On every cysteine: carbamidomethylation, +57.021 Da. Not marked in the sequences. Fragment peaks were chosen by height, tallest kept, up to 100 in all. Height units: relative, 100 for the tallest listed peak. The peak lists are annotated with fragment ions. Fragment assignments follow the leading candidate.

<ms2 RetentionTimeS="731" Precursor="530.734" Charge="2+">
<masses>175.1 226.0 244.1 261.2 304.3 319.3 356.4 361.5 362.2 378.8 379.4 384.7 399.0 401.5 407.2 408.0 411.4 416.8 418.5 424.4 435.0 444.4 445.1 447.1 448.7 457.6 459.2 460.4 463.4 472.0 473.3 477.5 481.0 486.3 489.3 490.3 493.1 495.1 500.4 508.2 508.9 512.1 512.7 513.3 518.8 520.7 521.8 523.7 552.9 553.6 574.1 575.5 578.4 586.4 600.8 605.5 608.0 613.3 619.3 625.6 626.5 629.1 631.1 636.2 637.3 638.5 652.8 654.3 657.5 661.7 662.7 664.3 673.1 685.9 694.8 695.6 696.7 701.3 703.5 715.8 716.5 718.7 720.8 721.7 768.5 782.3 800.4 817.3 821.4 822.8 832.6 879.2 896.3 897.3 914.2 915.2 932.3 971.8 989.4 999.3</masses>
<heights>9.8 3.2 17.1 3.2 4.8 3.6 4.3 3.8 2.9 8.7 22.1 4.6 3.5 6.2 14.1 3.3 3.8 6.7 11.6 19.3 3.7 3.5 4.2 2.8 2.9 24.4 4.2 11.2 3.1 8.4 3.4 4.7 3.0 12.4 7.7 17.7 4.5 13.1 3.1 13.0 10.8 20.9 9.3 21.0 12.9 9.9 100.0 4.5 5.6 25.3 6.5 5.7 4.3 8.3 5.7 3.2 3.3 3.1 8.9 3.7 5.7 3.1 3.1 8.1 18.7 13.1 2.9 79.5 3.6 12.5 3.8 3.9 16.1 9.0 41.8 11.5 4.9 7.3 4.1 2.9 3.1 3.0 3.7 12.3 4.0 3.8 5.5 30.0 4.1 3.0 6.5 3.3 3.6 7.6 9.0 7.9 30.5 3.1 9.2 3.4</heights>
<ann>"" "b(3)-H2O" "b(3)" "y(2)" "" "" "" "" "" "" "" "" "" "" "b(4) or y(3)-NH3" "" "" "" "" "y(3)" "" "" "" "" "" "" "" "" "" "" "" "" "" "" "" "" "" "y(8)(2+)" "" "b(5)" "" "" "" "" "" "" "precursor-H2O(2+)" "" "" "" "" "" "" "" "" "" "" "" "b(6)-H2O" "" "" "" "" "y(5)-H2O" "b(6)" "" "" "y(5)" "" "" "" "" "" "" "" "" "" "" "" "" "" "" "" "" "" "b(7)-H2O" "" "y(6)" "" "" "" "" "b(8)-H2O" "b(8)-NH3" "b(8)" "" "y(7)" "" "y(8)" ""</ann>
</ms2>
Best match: AGDYTEYNK
Reliability: secure, 99%
Formula: C46H65N11O18; Monoisotopic mass: 1059.4509 Da; Matched intensity: 39%; Cleavages seen: 8 of 8; Protein match: Ig domain-containing protein (FXB42_07885, A0A5D0WN88); Protein positions: 609-617; Protein's organism: Acetobacterium wieringae; Measured neutral mass: 1059.453 Da

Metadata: Species listed for the study: Acetobacterium wieringae and Anaerotignum neopropionicum DSM 3847. Experimental condition: strain: Acetobacterium wieringae strain JM + Anaerotignum neopropionicum DSM 3847; material: cell pellet; treatment: carbon monoxide with 20 mM acetate; medium: basal medium with 1 mM formate, 0.1 g/L yeast extract, 20 mM acetate, CO/N2/CO2 (50:30:20) headspace; time: day 4; extract: SDS lysate, in-gel trypsin digest; fraction: gel slice 1. The protein sample was treated with trypsin for digestion. Instrument and fragmentation method: LTQ Orbitrap, CID. MS2 resolution: low (0.5 m/z tolerance).